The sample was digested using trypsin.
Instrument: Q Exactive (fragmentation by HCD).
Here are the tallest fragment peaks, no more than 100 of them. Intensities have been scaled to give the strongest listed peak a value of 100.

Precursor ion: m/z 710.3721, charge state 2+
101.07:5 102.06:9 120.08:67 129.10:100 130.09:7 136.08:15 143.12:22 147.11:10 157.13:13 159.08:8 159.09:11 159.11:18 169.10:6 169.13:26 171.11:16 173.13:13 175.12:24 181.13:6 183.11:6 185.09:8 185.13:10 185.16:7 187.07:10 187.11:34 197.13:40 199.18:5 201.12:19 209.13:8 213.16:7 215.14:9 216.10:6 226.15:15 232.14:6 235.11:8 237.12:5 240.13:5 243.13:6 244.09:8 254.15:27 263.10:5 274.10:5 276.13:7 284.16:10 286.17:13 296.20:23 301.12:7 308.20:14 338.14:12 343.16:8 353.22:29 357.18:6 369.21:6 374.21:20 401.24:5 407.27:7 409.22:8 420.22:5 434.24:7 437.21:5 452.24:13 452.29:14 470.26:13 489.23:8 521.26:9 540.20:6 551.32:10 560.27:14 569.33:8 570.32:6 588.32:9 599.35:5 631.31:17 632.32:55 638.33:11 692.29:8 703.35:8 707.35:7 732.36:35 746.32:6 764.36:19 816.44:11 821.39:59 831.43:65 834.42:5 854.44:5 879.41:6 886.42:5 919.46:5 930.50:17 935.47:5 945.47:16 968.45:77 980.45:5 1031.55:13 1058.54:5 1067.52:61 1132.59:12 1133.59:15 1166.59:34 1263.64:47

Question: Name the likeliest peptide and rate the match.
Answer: [Carbamidomethyl]-VPVVFGGWTSASR
Certainty: 0.85
Also possible: another sequence or form - 0.15

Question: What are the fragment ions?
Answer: Imm-F = 120.08, a1 = 129.10, SA internal = 159.08, Imm-W = 159.09, PV-CO internal = 169.13, y1 = 175.12, PV internal = 197.13, a2 = 226.15, b2 = 254.15, PVV internal = 296.20, b3 = 353.22, y4 = 420.22, b4 = 452.29, y5 = 521.26, y12++ = 632.32, y7 = 764.36, y8 = 821.39, y9 = 968.45, y10 = 1067.52, y11 = 1166.59, y12 = 1263.64

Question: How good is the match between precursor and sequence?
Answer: theoretical_mz=710.3726; error=-0.7 ppm.

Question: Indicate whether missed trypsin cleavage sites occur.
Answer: No missed cleavages.